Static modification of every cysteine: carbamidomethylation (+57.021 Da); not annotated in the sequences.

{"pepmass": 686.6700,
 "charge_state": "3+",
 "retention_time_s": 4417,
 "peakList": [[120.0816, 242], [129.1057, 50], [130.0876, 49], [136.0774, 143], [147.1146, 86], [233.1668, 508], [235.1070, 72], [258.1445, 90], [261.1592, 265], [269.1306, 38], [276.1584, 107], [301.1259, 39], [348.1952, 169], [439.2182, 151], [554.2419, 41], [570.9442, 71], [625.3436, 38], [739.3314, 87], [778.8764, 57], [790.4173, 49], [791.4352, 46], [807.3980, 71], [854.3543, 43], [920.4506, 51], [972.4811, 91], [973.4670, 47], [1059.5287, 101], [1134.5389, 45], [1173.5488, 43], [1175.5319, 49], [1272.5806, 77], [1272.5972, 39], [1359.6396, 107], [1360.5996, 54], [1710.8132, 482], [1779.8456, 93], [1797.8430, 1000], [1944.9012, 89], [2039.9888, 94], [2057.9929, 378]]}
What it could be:
1. LFSPGNLRATFDNADYEK 99%
Elemental formula: C92H136N24O30
Annotation: 147.11 = y1, 276.16 = y2, 439.22 = y3, 554.24 = y4, 739.33 = y6, 854.35 = y7, 778.88 = y13++, 1710.81 = y15, 570.94 = y15+++, 1797.84 = y16, 1944.90 = y17, 261.16 = b2, 348.20 = b3, 130.09 = y1-NH3, 258.14 = y2-H2O, 1779.85 = y16-H2O, 233.17 = a2, 2057.99 = p, 235.11 = internal-FS, 120.08 = F immonium, 136.08 = Y immonium

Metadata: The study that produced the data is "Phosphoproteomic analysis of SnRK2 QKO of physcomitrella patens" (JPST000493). Proteolysis was carried out with trypsin. Instrument used: TripleTOF 5600.